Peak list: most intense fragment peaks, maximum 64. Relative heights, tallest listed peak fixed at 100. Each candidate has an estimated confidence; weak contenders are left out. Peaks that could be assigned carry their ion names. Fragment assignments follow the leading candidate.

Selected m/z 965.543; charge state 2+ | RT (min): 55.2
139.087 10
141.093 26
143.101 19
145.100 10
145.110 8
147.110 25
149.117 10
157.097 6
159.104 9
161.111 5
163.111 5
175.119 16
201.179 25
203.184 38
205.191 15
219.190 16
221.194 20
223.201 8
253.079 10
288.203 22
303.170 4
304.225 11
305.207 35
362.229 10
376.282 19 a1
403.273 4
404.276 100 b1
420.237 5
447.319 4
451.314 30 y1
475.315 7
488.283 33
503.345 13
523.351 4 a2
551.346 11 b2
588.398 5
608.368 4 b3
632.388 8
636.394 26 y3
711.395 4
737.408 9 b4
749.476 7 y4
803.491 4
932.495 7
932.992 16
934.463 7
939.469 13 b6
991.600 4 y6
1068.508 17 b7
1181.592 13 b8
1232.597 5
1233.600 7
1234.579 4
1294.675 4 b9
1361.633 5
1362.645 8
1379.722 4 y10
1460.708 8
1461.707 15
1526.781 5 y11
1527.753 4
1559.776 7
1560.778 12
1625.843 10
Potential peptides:
1) [iTRAQ8plex]-VFGESDELIGQK[iTRAQ8plex] (prob. 0.99)
Modified residues: an iTRAQ 8-plex tag on the N-terminus and an iTRAQ 8-plex tag on K12 | Molecular formula: C72[13C]14H140N20[15N]2O27 | Calculated monoisotopic mass: 1929.0669 Da | Intensity explained: 32% | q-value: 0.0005 | Order not shown by the fragments: S5-D6, G10-Q11

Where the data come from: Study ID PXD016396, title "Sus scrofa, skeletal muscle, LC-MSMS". The origin of the sample is Sus scrofa domesticus. Sample conditions: run type: fraction series; strain: Duroc x Landrace x Large White crossbred; material: longissimus dorsi skeletal muscle; multiplexed diets: control (1.31% lysine), lysine deficiency (0.83% lysine), lysine rescue, pooled reference; fraction: 10. The enzyme used for digestion was trypsin. Precursors were fragmented using HCD; instrument: Orbitrap Fusion.